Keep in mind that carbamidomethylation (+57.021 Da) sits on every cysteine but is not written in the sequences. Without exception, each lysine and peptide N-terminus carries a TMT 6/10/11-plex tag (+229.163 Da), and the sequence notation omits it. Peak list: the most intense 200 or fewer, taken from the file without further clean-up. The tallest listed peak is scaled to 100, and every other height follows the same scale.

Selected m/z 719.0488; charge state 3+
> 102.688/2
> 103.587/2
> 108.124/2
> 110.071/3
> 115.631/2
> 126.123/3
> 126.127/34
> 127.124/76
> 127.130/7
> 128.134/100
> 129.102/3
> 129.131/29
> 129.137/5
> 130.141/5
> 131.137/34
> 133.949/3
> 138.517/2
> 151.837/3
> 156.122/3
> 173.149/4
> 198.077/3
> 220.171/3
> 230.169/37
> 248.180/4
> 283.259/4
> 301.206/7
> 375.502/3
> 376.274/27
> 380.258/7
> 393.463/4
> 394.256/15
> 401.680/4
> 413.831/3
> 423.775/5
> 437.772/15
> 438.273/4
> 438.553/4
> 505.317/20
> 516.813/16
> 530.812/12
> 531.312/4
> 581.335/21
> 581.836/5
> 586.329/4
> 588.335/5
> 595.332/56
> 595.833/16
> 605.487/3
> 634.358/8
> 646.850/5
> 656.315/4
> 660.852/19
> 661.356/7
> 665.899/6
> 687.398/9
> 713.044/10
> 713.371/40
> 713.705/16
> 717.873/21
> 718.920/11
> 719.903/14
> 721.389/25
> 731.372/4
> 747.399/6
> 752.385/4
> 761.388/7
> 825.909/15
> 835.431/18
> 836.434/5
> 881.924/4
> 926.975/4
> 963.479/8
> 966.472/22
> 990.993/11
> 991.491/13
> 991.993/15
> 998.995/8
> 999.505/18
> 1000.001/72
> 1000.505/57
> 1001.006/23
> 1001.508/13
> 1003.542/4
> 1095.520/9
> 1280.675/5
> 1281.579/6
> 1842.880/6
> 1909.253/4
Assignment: AKESWEMNSEEK (99%)
Modified residues: only the fixed ones | Precursor mass error: +0.5 ppm | Share of listed intensity explained: 60% | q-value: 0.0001 | Precursor neutral mass: 2154.125 Da | Order not fixed by the main ion series: K2-E3
Peak identities: 126.123 (tag reporter), 126.127 (tag reporter), 127.124 (tag reporter), 127.130 (tag reporter), 128.134 (tag reporter), 129.131 (tag reporter), 129.137 (tag reporter), 130.141 (tag reporter), 131.137 (tag reporter), 230.169 (intact tag), 301.206 (b1), 376.274 (y1), 394.256 (b3++), 437.772 (b4++), 438.273 (b4++ 13C), 505.317 (y2), 530.812 (b5++), 531.312 (b5++ 13C), 586.329 (b6-H2O++), 595.332 (b6++), 595.833 (b6++ 13C), 634.358 (y3), 660.852 (b7++), 661.356 (b7++ 13C), 713.044 (precursor-H2O+++), 713.371 (precursor-NH3+++), 713.705 (precursor-NH3+++ 13C), 721.389 (y4), 752.385 (b9-H2O++), 761.388 (b9++), 825.909 (b10++), 835.431 (y5), 836.434 (y5 13C), 881.924 (b11-NH3++), 966.472 (y6), 1095.520 (y7)

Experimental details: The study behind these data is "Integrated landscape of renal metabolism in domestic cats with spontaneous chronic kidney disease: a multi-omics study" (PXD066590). Sample from Felis catus. Conditions of this sample: material: kidney cortex. Digestion: trypsin. Instrument of acquisition: Orbitrap Fusion Lumos.